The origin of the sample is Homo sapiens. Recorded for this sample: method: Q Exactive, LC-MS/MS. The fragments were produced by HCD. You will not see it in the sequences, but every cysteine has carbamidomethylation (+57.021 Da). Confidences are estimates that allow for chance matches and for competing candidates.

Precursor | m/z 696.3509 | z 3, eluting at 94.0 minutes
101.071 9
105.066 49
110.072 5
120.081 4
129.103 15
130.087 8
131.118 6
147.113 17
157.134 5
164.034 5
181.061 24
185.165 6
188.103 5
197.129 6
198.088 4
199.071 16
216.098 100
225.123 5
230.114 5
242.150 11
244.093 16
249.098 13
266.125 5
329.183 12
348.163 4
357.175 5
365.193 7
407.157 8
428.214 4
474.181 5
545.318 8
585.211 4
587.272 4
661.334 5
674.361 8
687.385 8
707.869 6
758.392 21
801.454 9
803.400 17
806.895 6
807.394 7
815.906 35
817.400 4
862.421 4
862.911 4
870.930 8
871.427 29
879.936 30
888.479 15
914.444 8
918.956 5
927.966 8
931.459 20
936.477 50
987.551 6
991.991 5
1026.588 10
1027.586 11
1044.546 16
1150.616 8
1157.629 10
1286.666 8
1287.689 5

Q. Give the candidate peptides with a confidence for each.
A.
* SQLQDTQELLQEENRQK, 0.99

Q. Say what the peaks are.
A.
  147.113 y1 +K
  545.318 y4 +NRQ
  674.361 y5 +E
  803.400 y6 +E
  931.459 y7 +Q
  1044.546 y8 +L
  1157.629 y9 +L
  1286.666 y10 +E
  707.869 y11++ +Q
  758.392 y12++ +T
  815.906 y13++ +D
  879.936 y14++ +Q
  936.477 y15++ +L
  216.098 b2 +SQ
  329.183 b3 +L
  129.103 y1-H2O
  130.087 y1-NH3
  806.895 y13-H2O++
  807.394 y13-NH3++
  870.930 y14-H2O++
  871.427 y14-NH3++
  927.966 y15-NH3++
  991.991 y16-NH3++
  198.088 b2-H2O
  199.071 b2-NH3
  188.103 a2
  230.114 internal-TQ
  242.150 internal-QL
  244.093 internal-QD
  357.175 internal-LQD
  474.181 internal-DTQE
  101.071 imm(Q)